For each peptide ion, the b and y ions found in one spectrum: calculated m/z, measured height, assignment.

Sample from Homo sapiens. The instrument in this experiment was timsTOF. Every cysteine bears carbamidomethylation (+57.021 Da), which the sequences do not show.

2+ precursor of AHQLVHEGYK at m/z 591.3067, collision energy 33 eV
209.103(52) (b2)
310.176(15) (y2)
337.162(46) (b3)
367.198(18) (y3)
450.246(8) (b4)
496.240(23) (y4)
549.314(33) (b5)
633.299(71) (y5)
686.373(21) (b6)
732.367(25) (y6)
815.416(60) (b7)
845.452(45) (y7)
872.437(17) (b8)
973.510(100) (y8)
1035.501(18) (b9)

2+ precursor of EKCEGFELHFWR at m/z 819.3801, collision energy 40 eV
418.175(75) (b3)
508.267(80) (y3)
645.326(60) (y4)
751.308(62) (b6)
758.410(10) (y5)
887.452(100) (y6)
993.435(69) (b8)
1091.542(44) (y8)
1130.494(36) (b9)
1220.585(36) (y9)
1277.562(24) (b10)
1380.615(42) (y10)

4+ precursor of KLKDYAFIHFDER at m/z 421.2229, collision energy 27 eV
304.162(92) (y2)
352.162(75) (y5(2+))
408.704(14) (y6(2+))
419.188(53) (y3)
517.756(58) (y8(2+))
566.257(100) (y4)
599.288(31) (y9(2+))
632.348(35) (b10(2+))
703.316(34) (y5)
866.477(42) (b7)

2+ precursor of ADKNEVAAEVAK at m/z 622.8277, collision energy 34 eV
218.150(15) (y2)
315.166(20) (b3)
317.218(28) (y3)
429.209(36) (b4)
446.261(43) (y4)
517.298(44) (y5)
558.252(46) (b5)
588.335(100) (y6)
657.320(40) (b6)
687.404(67) (y7)
728.357(39) (b7)
799.394(27) (b8)
816.446(90) (y8)
928.437(44) (b9)
930.489(46) (y9)
1027.505(14) (b10)
1058.584(21) (y10)
1098.543(16) (b11)
1173.611(20) (y11)

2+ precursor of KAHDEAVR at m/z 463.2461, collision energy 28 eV
274.187(41) (y2)
337.198(36) (b3)
345.224(39) (y3)
452.225(83) (b4)
474.267(73) (y4)
589.294(31) (y5)
652.305(54) (b6)
726.353(97) (y6)
751.373(57) (b7)
797.390(100) (y7)

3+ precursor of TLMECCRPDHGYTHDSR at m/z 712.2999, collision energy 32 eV
262.151(43) (y2)
514.237(99) (y4)
830.839(93) (y13(2+))
835.369(55) (y7)
895.360(100) (y14(2+))
937.374(98) (b15(2+))
960.880(92) (y15(2+))
1163.464(21) (b9)